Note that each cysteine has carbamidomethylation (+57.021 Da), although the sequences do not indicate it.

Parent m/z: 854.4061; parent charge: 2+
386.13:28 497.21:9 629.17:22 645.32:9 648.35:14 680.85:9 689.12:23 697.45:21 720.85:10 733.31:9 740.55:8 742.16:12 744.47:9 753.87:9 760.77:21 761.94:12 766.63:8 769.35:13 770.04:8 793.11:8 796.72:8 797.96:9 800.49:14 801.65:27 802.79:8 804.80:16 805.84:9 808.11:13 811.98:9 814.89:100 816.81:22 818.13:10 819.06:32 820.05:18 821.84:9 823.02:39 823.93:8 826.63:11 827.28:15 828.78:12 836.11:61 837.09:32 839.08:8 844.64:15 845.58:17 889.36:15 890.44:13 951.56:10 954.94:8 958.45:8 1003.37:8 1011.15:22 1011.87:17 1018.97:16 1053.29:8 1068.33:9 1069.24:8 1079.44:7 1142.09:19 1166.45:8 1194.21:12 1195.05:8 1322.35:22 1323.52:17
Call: VAQNENYFLDQPNR
ID confidence: 99%
Calculated monoisotopic mass: 1706.8012 Da
Precursor neutral mass: 1706.798 Da
Interpreted peaks:
y3	386.13
y5	629.17
y10^2	648.35
y6	742.16
y12^2	769.35
y13^2	804.80
b7	819.06
b7+i	820.05
prec-H2O^2	845.58
y7	889.36
b9	1079.44
b11	1322.35
b11+i	1323.52

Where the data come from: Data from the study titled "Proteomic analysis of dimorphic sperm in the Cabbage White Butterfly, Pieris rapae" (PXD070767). Sample source (organism): Pieris rapae rapae. Sperm from ejaculatory duct separated by panning in PBS with protease inhibitor, pelleted; tryptic peptides on 50 cm PepMap C18, 240 min gradient, Orbitrap Fusion Lumos DDA positive mode, CID MS2; label-free quantification in Proteome Discoverer 2.4. Sample conditions: health: wild-caught adult male. Digested with trypsin. Precursors were fragmented using CID; instrument: Orbitrap Fusion Lumos. Fragments were measured at unit resolution, so match them within 0.5 m/z.